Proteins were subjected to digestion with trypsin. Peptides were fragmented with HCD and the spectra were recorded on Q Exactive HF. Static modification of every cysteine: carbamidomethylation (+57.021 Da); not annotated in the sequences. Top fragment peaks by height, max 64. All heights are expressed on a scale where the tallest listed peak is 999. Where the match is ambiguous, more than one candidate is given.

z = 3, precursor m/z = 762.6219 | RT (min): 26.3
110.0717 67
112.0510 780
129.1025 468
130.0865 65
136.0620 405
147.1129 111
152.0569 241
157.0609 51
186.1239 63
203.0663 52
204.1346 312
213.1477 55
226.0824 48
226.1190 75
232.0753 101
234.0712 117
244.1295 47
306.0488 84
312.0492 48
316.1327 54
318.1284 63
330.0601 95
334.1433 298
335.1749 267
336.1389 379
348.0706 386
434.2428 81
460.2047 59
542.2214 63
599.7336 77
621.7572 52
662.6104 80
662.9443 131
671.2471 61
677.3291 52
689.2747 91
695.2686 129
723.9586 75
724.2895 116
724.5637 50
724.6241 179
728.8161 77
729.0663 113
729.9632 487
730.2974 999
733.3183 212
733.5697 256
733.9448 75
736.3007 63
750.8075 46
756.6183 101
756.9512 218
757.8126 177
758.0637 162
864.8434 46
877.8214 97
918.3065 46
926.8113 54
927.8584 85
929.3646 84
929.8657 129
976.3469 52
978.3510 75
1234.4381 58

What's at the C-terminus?
Lysine, i.e. K.

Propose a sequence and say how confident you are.
SDKENDQEHDES(ph)DNEVMGK (99%)

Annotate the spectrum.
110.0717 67 immonium H
112.0510 780 unknown
129.1025 468 y1-H2O
130.0865 65 y1-NH3
136.0620 405 unknown
147.1129 111 y1
152.0569 241 unknown
157.0609 51 unknown
186.1239 63 y2-H2O
203.0663 52 b2
204.1346 312 y2
213.1477 55 unknown
226.0824 48 unknown
226.1190 75 unknown
232.0753 101 unknown
234.0712 117 unknown
244.1295 47 unknown
306.0488 84 unknown
312.0492 48 unknown
316.1327 54 unknown
318.1284 63 unknown
330.0601 95 unknown
334.1433 298 unknown
335.1749 267 y3
336.1389 379 b6-H2O(2+)
348.0706 386 unknown
434.2428 81 y4
460.2047 59 b4
542.2214 63 b9(2+)
599.7336 77 b10(2+)
621.7572 52 y11-H3PO4(2+)
662.6104 80 unknown
662.9443 131 unknown
671.2471 61 unknown
677.3291 52 y6
689.2747 91 b6
695.2686 129 y17(3+)
723.9586 75 unknown
724.2895 116 unknown
724.5637 50 unknown
724.6241 179 unknown
728.8161 77 unknown
729.0663 113 unknown
729.9632 487 parent-H3PO4(3+)
730.2974 999 parent-H3PO4(3+)+i
733.3183 212 unknown
733.5697 256 unknown
733.9448 75 unknown
736.3007 63 unknown
750.8075 46 unknown
756.6183 101 parent-H2O(3+)
756.9512 218 parent-NH3(3+)
757.8126 177 unknown
758.0637 162 unknown
864.8434 46 y15-H3PO4(2+)
877.8214 97 b15-H3PO4(2+)
918.3065 46 b15-NH3(2+)
926.8113 54 b15(2+)
927.8584 85 unknown
929.3646 84 unknown
929.8657 129 unknown
976.3469 52 b16(2+)
978.3510 75 y16(2+)
1234.4381 58 unknown